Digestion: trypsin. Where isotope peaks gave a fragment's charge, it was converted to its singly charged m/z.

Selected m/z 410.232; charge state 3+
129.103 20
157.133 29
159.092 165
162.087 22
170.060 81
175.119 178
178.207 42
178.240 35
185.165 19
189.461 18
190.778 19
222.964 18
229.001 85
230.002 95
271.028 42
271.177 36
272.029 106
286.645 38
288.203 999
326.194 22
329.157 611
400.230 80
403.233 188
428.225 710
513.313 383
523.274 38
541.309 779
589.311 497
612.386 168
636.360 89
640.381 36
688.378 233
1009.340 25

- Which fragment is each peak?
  {"y1": 175.12, "y2": 288.20, "y3": 403.23, "y4": 589.31, "y5": 688.38, "b3": 329.16, "b4": 428.23, "b5": 541.31, "b6": 640.38, "y2-NH3": 271.18, "y4-NH3++": 286.65, "a4": 400.23, "a5": 513.31, "a6": 612.39, "W immonium": 159.09}

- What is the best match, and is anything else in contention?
  RGDVLVWDLR (99%)

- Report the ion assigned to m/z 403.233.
  m/z 403.233, ion y3, the last 3 residues (DLR), charge 1+.

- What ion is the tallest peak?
  Peak at m/z 288.203, assigned y2: the last 2 residues (LR), charge 1+.